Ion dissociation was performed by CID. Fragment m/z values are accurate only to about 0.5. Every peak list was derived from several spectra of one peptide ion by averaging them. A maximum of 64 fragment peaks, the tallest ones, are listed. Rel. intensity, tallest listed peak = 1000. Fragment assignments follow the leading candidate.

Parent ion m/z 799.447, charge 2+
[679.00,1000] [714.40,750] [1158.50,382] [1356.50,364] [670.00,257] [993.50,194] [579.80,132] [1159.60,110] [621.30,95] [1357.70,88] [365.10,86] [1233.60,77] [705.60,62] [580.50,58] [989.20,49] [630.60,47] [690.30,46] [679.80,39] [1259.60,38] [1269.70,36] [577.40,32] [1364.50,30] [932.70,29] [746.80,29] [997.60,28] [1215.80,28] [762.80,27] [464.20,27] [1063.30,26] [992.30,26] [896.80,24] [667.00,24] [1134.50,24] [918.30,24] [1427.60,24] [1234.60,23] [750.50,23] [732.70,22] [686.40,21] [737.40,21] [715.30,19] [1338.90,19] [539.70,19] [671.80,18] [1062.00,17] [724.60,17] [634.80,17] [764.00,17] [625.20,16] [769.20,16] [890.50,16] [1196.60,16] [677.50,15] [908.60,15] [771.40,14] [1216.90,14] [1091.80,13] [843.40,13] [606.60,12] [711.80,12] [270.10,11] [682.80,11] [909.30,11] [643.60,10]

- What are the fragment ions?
  365.10 (y3 +MSK) | 464.20 (y4 +V) | 577.40 (y5 +L) | 690.30 (y6 +I) | 1158.50 (y10) | 579.80 (y10²⁺) | 1259.60 (y11 +T) | 1356.50 (y12 +P) | 679.00 (y12²⁺) | 1427.60 (y13 +A) | 714.40 (y13²⁺) | 1134.50 (b11) | 1233.60 (b12 +V) | 621.30 (y11-H2O²⁺) | 670.00 (y12-H2O²⁺) | 993.50 (a10) | 1159.60 (y10 M+1) | 1234.60 (b12 M+1) | 1357.70 (y12 M+1)

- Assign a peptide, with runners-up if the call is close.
  VAAPTPEEIILVMSK (almost certain, 99%)

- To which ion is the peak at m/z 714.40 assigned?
  m/z: 714.40 | Ion: y13²⁺ | Description: the last 13 residues (APTPEEIILVMSK), charge 2+

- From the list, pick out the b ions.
  b11 and b12.